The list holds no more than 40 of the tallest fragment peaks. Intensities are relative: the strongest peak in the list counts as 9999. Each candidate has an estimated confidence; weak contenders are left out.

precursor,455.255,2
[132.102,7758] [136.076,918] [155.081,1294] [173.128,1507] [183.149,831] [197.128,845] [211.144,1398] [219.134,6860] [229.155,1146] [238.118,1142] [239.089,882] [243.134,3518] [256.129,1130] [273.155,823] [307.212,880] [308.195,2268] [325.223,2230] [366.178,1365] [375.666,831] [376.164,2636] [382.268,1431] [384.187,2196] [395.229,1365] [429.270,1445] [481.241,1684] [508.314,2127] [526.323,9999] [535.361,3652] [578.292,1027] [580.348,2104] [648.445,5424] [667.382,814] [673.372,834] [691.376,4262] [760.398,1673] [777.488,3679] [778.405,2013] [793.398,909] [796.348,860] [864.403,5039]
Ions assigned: 132.102 = y1 +L, 219.134 = y2 +S, 429.270 = y4 +PL, 526.323 = y5 +P, 155.081 = b2 +GP, 256.129 = b3 +T, 384.187 = b4 +Q, 481.241 = b5 +P, 578.292 = b6 +P, 691.376 = b7 +L, 778.405 = b8 +S, 508.314 = y5-H2O, 238.118 = b3-H2O, 366.178 = b4-H2O, 673.372 = b7-H2O, 760.398 = b8-H2O, 183.149 = int PL-CO, 211.144 = int PL, 308.195 = int PPL, 395.229 = int PPLS
Plausible peptides:
- GPTQPPLSL (confidence 99%)
Modified residues: none
Monoisotopic mass: 908.4967 Da
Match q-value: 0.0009
Protein: Protein transport protein Sec16A (SEC16A, O15027)
Position in protein: 2074-2082
Species: Homo sapiens
Precursor neutral mass: 908.495 Da
Order not shown by the fragments: G1-P2

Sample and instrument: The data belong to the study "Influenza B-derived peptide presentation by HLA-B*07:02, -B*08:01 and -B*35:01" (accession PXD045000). The sample was obtained from Homo sapiens. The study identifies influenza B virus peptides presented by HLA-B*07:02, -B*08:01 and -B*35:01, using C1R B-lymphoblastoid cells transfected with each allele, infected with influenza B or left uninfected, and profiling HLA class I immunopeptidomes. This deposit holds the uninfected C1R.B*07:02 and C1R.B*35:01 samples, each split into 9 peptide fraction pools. The sample: strain: C1R.B*07:02; material: B-lymphoblastoid cells; genotype: transfected with HLA-B*07:02; treatment: uninfected; extract: HLA class I peptides immunopurified with W6/32 antibody; fraction: pool 8. Which protease was used? None; the peptides were measured undigested. Data acquired on Q Exactive.